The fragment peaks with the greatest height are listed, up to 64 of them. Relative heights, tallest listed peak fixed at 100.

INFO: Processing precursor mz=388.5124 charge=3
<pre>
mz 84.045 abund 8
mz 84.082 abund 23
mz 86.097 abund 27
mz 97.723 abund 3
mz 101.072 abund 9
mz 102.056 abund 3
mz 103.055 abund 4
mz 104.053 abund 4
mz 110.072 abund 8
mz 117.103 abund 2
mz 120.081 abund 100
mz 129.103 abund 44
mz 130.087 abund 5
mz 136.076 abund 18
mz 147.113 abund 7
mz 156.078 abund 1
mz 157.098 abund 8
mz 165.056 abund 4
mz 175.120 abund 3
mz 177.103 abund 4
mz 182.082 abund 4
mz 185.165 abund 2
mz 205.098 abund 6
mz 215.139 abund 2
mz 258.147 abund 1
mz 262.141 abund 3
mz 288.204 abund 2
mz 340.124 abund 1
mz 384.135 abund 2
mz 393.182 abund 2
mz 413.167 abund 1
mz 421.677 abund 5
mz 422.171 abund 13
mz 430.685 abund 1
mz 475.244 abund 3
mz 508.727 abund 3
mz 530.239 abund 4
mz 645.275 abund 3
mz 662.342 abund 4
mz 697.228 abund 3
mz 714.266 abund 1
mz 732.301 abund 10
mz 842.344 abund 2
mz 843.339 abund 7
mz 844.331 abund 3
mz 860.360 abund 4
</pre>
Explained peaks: y1 +K = 147.11, y2 +D = 262.14, y3 +M = 393.18, y4 +H = 530.24, y5 +D = 645.28, y6 +S = 732.30, y7 +Q = 860.36, y7 2+ = 430.69, y9 2+ +GV = 508.73, b2 +FG = 205.10, y1-H2O = 129.10, y1-NH3 = 130.09, y7-H2O = 842.34, y7-NH3 = 843.34, y7-H2O 2+ = 421.68, y7-NH3 2+ = 422.17, a2 = 177.10, internal-GV = 157.10, internal-SDH = 340.12, internal-DHM = 384.14, imm(Q-NH3) = 84.05, imm(K-NH3) = 84.08, imm(Q) = 101.07, imm(M) = 104.05, imm(H) = 110.07, imm(F) = 120.08
Interpretation: FGVQSDHMDK (confidence 99%)
PTMs: none
Intensity explained: 76%
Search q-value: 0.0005
Organism: Nematostella vectensis
Precursor neutral mass: 1162.515 Da

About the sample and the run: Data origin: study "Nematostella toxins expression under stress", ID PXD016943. The sample under study is from Nematostella vectensis. Experimental condition: material: whole polyps (3 females pooled); strain: North Carolina population; treatment: control (20 °C, normal conditions). Protein digestion was performed with trypsin. The instrument was Q Exactive, and the fragmentation method was HCD.